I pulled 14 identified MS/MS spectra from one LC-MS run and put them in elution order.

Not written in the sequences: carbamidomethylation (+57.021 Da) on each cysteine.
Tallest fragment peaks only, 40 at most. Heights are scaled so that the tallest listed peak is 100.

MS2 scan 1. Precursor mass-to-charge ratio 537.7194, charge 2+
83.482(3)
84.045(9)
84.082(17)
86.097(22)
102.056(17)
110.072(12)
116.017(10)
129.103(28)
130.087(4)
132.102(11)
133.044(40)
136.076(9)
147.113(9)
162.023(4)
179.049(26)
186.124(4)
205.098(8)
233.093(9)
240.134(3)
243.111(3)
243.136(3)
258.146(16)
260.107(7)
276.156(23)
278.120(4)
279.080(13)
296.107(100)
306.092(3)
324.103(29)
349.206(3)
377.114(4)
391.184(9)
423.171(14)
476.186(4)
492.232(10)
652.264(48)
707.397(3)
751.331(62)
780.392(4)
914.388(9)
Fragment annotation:
- 147.113: y1
- 276.156: y2
- 391.184: y3
- 492.232: y4
- 652.264: y5
- 751.331: y6
- 914.388: y7
- 324.103: b2
- 423.171: b3
- 129.103: y1-H2O
- 130.087: y1-NH3
- 258.146: y2-H2O
- 306.092: b2-H2O
- 133.044: a1
- 296.107: a2
- 260.107: internal VC
- 377.114: internal CTD
- 476.186: internal VCTD
- 84.045: Imm-E-H2O
- 84.082: Imm-K-NH3
- 102.056: Imm-E
- 136.076: Imm-Y
Possible sequences: {"CYVCTDEK": "almost certain, 99%"}

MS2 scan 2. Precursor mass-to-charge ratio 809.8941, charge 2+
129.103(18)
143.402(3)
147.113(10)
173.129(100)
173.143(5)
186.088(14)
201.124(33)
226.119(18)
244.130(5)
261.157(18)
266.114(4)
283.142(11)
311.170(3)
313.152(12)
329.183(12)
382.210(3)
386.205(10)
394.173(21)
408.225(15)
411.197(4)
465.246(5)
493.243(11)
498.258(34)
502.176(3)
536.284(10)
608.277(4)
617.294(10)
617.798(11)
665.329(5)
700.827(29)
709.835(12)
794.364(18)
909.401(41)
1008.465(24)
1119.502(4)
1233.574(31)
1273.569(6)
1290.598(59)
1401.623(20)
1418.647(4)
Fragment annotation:
- 147.113: y1
- 261.157: y2
- 408.225: y3
- 536.284: y4
- 665.329: y5
- 794.364: y6
- 909.401: y7
- 1008.465: y8
- 1233.574: y10
- 617.294: y10++
- 1290.598: y11
- 1418.647: y12
- 709.835: y12++
- 201.124: b2
- 329.183: b3
- 386.205: b4
- 129.103: y1-H2O
- 244.130: y2-NH3
- 1119.502: y9-NH3
- 1273.569: y11-NH3
- 1401.623: y12-NH3
- 700.827: y12-H2O++
- 311.170: b3-H2O
- 465.246: b5-H2O
- 173.129: a2
- 186.088: internal QG
- 226.119: internal PQ
- 283.142: internal QGP
- 382.210: internal VQGP
- 411.197: internal QGPQ
- 502.176: internal DEEQ
- 617.798: y10++ isotope
Possible sequences: {"TVQGPQVDEEQFNK": "almost certain, 99%"}

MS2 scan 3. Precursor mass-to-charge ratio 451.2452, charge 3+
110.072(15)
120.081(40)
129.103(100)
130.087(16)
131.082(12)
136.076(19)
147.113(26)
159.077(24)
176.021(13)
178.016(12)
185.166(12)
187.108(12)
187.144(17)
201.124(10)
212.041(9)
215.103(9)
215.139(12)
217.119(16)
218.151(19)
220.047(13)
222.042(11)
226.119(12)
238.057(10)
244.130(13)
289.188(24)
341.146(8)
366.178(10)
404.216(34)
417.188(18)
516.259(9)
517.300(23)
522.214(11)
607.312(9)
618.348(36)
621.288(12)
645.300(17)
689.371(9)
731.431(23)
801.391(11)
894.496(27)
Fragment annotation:
- 147.113: y1
- 218.151: y2
- 289.188: y3
- 404.216: y4
- 517.300: y5
- 618.348: y6
- 731.431: y7
- 894.496: y8
- 215.103: b2
- 621.288: b5
- 129.103: y1-H2O
- 130.087: y1-NH3
- 201.124: y2-NH3
- 187.108: a2
- 136.076: Imm-Y
Possible sequences: {"VDDKYITIDAAK": "almost certain, 99%"}

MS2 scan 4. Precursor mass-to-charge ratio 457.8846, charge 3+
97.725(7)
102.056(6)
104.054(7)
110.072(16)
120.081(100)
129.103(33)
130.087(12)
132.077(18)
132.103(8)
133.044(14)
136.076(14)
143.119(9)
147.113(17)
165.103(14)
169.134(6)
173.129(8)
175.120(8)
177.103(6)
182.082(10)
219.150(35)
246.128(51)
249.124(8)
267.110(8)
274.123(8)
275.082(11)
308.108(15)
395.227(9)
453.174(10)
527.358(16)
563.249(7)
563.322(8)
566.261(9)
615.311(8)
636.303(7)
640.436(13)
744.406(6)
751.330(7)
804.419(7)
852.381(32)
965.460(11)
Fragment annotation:
- 147.113: y1
- 636.303: y5
- 751.330: y6
- 852.381: y7
- 965.460: y8
- 563.249: y9++
- 129.103: y1-H2O
- 130.087: y1-NH3
- 219.150: a2
- 104.054: Imm-M
- 120.081: Imm-F
- 133.044: Imm-C(cam)
Possible sequences: {"VFCITDDKMDK": "almost certain, 99%"}

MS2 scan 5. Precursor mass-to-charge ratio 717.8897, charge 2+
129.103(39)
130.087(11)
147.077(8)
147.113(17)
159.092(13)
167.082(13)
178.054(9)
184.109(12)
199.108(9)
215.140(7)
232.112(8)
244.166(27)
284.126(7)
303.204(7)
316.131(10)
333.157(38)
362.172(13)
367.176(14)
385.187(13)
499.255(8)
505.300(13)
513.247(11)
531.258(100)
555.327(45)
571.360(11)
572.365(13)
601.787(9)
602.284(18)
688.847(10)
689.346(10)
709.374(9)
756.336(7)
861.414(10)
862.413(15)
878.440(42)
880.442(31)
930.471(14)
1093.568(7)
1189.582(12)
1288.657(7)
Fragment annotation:
- 147.113: y1
- 303.204: y3
- 505.300: y5
- 880.442: y8
- 555.327: b5
- 930.471: b8
- 1189.582: b11
- 1288.657: b12
- 129.103: y1-H2O
- 130.087: y1-NH3
- 709.374: prec-NH3++
Possible sequences: {"RLGLDPYDTTGVK": "highly likely, 90%"}

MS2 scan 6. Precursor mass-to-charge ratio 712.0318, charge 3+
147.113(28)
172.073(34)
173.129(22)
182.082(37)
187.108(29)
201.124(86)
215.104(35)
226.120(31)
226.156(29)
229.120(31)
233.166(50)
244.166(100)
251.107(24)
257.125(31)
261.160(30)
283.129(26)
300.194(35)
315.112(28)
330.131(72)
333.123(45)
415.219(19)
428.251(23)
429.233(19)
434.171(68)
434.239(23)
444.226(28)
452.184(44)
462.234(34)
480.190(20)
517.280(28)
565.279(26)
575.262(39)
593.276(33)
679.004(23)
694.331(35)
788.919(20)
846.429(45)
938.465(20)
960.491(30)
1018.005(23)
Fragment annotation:
- 147.113: y1
- 244.166: y2
- 788.919: y13++
- 846.429: y14++
- 960.491: y16++
- 1018.005: y17++
- 679.004: y17+++
- 215.104: b2
- 330.131: b3
- 226.156: y2-H2O
- 428.251: y4-H2O
- 429.233: y4-NH3
- 187.108: a2
Possible sequences: {"VDDIDWNKRPNSTFTTPK": "highly likely, 90%"}

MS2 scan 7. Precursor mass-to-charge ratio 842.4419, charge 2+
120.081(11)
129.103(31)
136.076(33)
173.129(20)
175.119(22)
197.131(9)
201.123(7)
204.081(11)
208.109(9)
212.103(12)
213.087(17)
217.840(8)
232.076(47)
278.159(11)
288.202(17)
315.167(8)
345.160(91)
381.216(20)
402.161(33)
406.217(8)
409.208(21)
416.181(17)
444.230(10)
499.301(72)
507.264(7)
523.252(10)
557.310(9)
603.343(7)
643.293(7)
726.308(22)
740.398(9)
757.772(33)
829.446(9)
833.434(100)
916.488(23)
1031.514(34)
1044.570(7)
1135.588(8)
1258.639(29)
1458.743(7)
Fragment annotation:
- 175.119: y1
- 499.301: y4
- 829.446: y8
- 916.488: y9
- 1031.514: y10
- 1258.639: y12
- 1458.743: y14
- 208.109: b2-H2O
- 409.208: b4-NH3
- 523.252: b5-NH3
- 833.434: prec-H2O++
- 173.129: internal TV-CO
- 197.131: internal VP
- 201.123: internal TV
- 315.167: internal TVN
Possible sequences: {"QPTVNIDSGSSVPINR": "highly likely, 90%"}

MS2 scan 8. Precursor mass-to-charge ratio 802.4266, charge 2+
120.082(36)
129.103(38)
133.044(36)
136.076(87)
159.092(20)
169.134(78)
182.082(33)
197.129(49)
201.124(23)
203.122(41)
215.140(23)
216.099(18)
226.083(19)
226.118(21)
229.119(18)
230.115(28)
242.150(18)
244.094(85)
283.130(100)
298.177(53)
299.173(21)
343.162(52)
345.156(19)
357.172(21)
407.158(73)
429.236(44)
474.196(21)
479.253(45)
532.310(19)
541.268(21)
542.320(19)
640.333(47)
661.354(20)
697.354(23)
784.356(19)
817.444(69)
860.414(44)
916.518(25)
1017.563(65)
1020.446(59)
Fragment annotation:
- 532.310: y5
- 661.354: y6
- 817.444: y8
- 916.518: y9
- 1017.563: y10
- 345.156: b3
- 474.196: b4
- 129.103: y1-H2O
- 203.122: a2
Possible sequences: {"MVNELTVGVEGTNIK": "almost certain, 99%"}

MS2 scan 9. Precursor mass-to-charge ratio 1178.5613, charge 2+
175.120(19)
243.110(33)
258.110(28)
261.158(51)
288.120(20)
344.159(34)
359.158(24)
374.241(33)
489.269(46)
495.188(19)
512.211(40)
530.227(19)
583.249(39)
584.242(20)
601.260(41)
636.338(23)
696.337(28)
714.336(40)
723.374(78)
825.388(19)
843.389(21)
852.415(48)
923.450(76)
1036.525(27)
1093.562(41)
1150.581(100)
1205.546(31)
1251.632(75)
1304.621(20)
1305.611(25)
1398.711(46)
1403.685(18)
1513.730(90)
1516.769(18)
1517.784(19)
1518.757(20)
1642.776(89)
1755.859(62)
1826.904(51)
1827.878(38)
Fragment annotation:
- 261.158: y2
- 374.241: y3
- 489.269: y4
- 636.338: y5
- 723.374: y6
- 852.415: y7
- 923.450: y8
- 1036.525: y9
- 1093.562: y10
- 1150.581: y11
- 1251.632: y12
- 1398.711: y13
- 1513.730: y14
- 1642.776: y15
- 1755.859: y16
- 1826.904: y17
- 243.110: b3
- 344.159: b4
- 530.227: b6
- 601.260: b7
- 714.336: b8
- 843.389: b9
- 512.211: b6-H2O
- 583.249: b7-H2O
- 584.242: b7-NH3
- 696.337: b8-H2O
- 825.388: b9-H2O
- 258.110: internal GEA
- 288.120: internal TGE
- 359.158: internal TGEA
Possible sequences: {"GGQTGEALEDFTGGLAESFDLNK": "almost certain, 99%"}

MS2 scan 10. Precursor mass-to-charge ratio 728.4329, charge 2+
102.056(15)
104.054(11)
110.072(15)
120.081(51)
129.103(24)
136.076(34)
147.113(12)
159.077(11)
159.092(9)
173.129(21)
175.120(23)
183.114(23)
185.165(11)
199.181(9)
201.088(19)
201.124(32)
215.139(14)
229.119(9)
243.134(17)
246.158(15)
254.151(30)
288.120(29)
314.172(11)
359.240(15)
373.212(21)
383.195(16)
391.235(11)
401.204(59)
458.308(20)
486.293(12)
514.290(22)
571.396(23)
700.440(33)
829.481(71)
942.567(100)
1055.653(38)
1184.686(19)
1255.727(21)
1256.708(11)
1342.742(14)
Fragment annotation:
- 175.120: y1
- 246.158: y2
- 359.240: y3
- 458.308: y4
- 571.396: y5
- 700.440: y6
- 829.481: y7
- 942.567: y8
- 1055.653: y9
- 1184.686: y10
- 1255.727: y11
- 1342.742: y12
- 201.124: b2
- 401.204: b4
- 514.290: b5
- 183.114: b2-H2O
- 254.151: b3-H2O
- 383.195: b4-H2O
- 173.129: a2
- 373.212: a4
- 486.293: a5
- 159.077: internal SA
- 201.088: internal AE
- 215.139: internal EI-CO
- 243.134: internal EI
- 288.120: internal SAE
- 314.172: internal AEI
- 102.056: Imm-E
Possible sequences: {"ISAEILEELVLAR": "almost certain, 99%"}

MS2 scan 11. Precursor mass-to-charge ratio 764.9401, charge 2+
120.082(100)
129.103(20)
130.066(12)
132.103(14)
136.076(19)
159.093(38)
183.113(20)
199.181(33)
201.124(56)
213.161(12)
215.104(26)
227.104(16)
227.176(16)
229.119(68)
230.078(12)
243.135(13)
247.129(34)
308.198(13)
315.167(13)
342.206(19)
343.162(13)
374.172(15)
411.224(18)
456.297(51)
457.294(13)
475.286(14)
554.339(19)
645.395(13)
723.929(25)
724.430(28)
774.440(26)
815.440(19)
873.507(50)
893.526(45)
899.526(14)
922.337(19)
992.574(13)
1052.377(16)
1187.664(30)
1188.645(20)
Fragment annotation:
- 475.286: y5
- 645.395: y7
- 774.440: y8
- 873.507: y9
- 1187.664: y12
- 229.119: b2
- 342.206: b3
- 129.103: y1-H2O
- 411.224: b4-H2O
- 201.124: a2
- 315.167: internal ISN
Possible sequences: {"EVISNIVEAVSGLAK": "highly likely, 90%"}

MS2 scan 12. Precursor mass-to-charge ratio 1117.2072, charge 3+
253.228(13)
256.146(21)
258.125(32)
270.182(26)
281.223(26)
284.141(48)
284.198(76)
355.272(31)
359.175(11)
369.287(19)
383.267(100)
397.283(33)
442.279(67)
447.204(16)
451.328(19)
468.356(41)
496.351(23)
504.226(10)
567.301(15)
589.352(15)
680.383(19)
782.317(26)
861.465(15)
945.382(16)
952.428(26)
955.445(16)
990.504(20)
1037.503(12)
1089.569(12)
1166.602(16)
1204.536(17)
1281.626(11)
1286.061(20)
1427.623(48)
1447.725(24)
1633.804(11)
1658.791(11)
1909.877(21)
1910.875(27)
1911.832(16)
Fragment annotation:
- 567.301: y4
- 680.383: y5
- 1166.602: y9
- 1281.626: y10
- 1909.877: y15
- 955.445: y15++
- 1204.536: y19++
- 1286.061: y20++
- 1427.623: y22++
- 383.267: b4
- 496.351: b5
- 355.272: a4
- 468.356: a5
- 270.182: internal VLG
- 284.198: internal LGL
- 447.204: internal PWY
- 504.226: internal PWYG
- 782.317: internal PWYGYD
- 1910.875: y15 isotope
Possible sequences: {"LVLGLPWYGYDYPCEEIDEKNDICFIK": "highly likely, 90%"}

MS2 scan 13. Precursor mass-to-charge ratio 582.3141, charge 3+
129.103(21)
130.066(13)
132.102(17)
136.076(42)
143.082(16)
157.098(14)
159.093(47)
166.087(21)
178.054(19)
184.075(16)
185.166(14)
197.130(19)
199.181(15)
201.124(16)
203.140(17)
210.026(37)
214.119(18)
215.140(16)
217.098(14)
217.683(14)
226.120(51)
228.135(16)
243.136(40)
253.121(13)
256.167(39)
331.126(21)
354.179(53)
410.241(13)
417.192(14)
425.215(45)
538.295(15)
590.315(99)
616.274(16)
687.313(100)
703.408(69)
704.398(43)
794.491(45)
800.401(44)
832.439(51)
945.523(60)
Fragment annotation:
- 590.315: y5
- 703.408: y6
- 832.439: y7
- 945.523: y8
- 616.274: b5
- 687.313: b6
- 800.401: b7
- 129.103: y1-H2O
- 243.136: y4-H2O++
- 331.126: internal SEN
- 354.179: internal PQQ
- 425.215: internal PQQA
Possible sequences: {"FDPQQAILEISENLK": "highly likely, 90%"}

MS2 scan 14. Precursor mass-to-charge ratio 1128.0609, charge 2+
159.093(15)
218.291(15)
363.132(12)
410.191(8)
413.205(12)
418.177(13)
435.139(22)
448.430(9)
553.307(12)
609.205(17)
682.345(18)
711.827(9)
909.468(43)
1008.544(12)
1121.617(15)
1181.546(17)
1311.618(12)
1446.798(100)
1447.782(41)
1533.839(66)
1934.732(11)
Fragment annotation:
- 553.307: y5
- 682.345: y6
- 909.468: y8
- 1008.544: y9
- 1121.617: y10
- 1446.798: y13
- 1533.839: y14
- 363.132: b4
- 609.205: b6
- 413.205: internal DISP
- 435.139: internal MGMD
Possible sequences: {"SSMGMDISPLDLVNIESFATK": "highly likely, 90%"}

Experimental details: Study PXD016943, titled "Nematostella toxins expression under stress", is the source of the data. The origin of the sample is Nematostella vectensis. Sample details: material: whole polyps (3 females pooled); strain: North Carolina population; treatment: control (20 °C, normal conditions). Proteins were subjected to digestion with trypsin. The measurements used Q Exactive as the mass spectrometer and HCD for fragmentation.